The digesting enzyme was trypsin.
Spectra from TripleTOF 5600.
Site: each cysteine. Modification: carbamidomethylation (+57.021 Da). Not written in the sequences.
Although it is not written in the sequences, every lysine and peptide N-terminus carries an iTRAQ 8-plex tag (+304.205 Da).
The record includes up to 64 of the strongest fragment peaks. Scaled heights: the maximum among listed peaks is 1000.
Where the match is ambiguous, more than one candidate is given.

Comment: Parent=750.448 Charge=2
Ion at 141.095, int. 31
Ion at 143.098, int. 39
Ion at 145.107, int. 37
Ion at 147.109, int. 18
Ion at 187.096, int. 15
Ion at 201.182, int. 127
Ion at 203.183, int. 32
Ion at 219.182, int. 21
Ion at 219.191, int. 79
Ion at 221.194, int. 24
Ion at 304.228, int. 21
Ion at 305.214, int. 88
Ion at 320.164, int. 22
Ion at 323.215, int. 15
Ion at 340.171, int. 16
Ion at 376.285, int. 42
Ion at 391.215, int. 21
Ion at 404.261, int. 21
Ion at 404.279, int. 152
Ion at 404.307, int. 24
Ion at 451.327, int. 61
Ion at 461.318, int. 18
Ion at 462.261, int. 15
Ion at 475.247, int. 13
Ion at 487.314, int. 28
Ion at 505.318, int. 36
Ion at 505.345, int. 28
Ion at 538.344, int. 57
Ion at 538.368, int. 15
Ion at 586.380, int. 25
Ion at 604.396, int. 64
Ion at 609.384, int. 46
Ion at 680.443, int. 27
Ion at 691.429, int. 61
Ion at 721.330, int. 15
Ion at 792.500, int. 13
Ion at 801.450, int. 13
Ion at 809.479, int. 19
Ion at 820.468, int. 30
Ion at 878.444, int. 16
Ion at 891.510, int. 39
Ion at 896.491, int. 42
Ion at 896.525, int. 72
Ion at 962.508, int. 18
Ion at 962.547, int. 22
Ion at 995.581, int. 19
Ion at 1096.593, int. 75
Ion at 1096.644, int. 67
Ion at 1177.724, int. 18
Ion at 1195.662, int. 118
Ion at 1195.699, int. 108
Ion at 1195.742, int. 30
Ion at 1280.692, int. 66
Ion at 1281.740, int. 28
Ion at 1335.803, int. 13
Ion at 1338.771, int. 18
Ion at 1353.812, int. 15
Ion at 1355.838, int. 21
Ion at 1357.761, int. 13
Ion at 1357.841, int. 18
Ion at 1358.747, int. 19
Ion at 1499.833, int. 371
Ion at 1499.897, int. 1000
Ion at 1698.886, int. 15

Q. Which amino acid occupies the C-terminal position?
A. K (lysine).

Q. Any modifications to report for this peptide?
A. No, there is none to report.

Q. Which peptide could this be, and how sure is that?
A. VTVSEAASK
Chance of being right: 99%

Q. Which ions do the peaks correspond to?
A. 305.214 = cleaved tag, 376.285 = a1, 404.279 = b1, 451.327 = y1, 487.314 = b2-18, 538.344 = y2, 586.380 = b3-18, 604.396 = b3, 609.384 = y3, 691.429 = b4, 809.479 = y5, 820.468 = b5, 891.510 = b6, 896.491 = y6, 962.547 = b7, 995.581 = y7, 1499.897 = precursor

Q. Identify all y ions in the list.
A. y1, y2, y3, y5, y6 and y7.

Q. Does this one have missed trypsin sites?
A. It has none.

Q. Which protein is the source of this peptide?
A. Transmembrane protein (Ahy_A03g010258, A0A445DLS6), residues 148 to 156.

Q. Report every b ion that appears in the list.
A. b1, b3, b4, b5, b6 and b7.